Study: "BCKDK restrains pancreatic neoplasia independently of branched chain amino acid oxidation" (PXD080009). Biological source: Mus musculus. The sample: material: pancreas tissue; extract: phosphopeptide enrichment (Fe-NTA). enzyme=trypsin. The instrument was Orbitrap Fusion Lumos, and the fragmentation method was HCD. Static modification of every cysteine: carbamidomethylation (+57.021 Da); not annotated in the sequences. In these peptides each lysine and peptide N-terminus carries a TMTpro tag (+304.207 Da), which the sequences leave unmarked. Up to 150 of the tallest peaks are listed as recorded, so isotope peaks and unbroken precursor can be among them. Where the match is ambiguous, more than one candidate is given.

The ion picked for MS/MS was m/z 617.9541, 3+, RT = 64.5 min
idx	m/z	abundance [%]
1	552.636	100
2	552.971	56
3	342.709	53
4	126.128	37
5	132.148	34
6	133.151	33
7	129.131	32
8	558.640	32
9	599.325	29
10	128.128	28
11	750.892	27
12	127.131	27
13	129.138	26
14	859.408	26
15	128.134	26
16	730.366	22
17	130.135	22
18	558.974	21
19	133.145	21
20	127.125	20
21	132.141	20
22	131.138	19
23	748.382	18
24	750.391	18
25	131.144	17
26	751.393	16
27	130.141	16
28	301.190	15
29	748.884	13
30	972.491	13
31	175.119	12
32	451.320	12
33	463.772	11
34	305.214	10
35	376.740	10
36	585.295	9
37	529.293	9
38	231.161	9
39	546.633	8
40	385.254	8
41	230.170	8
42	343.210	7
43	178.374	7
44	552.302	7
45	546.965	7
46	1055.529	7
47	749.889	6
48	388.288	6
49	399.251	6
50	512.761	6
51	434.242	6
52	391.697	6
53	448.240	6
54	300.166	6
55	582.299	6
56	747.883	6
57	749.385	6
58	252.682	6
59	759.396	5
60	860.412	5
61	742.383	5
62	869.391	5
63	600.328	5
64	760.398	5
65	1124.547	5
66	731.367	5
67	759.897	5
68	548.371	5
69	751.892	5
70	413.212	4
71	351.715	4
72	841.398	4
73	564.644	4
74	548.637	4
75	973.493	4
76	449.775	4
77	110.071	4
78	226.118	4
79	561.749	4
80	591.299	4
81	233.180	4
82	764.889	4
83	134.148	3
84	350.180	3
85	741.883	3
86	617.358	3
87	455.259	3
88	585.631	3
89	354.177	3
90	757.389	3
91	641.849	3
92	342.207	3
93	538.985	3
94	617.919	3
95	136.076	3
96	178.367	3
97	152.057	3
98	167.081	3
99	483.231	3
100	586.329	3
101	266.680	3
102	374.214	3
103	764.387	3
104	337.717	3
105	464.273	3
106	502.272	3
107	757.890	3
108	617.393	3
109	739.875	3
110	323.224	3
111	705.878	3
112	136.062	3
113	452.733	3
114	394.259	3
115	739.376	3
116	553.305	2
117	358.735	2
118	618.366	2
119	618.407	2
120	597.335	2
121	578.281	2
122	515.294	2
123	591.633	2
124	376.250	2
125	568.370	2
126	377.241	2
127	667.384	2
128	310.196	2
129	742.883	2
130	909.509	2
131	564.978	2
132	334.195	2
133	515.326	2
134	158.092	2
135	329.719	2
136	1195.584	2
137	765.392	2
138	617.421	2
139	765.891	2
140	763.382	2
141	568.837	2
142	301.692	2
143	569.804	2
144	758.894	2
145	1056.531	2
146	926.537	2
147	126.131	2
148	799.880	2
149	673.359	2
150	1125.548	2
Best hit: RAS[+79.9663]T[+79.9663]IEMPQQAR, firm, 99%
Mods: phosphorylation on S3 and phosphorylation on T4; Calculated monoisotopic mass: 1850.8436 Da; Mass error: -1.7 ppm; Bond coverage: 10 of 11; From protein: Phospholamban (Pln, P61014); Taxon: Mus musculus; Neutral mass: 1850.840 Da
Matched peaks: 126.128 tag reporter, 126.131 tag reporter, 127.125 tag reporter, 127.131 tag reporter, 128.128 tag reporter, 128.134 tag reporter, 129.131 tag reporter, 129.138 tag reporter, 130.135 tag reporter, 130.141 tag reporter, 131.138 tag reporter, 131.144 tag reporter, 132.141 tag reporter, 132.148 tag reporter, 133.145 tag reporter, 133.151 tag reporter, 134.148 tag reporter, 158.092 y1-NH3, 175.119 y1, 231.161 b1++, 266.680 b2++, 300.166 y5++, 301.190 b3-H3PO4++, 301.692 b3-H3PO4++ isotope, 305.214 whole tag, 350.180 b3++, 354.177 internal-PQQ, 374.214 y3, 391.697 b4-H3PO4++, 448.240 b5-H3PO4++, 502.272 y4, 512.761 b6-H3PO4++, 515.326 b2-NH3, 561.749 b6++, 578.281 b7-H3PO4++, 582.299 y5-NH3, 585.295 precursor-H3PO4+++, 585.631 precursor-H3PO4+++ isotope, 599.325 y5, 600.328 y5 isotope, 730.366 y6, 731.367 y6 isotope, 841.398 y7-H2O, 859.408 y7, 860.412 y7 isotope, 972.491 y8, 973.493 y8 isotope, 1055.529 y9-H3PO4, 1056.531 y9-H3PO4 isotope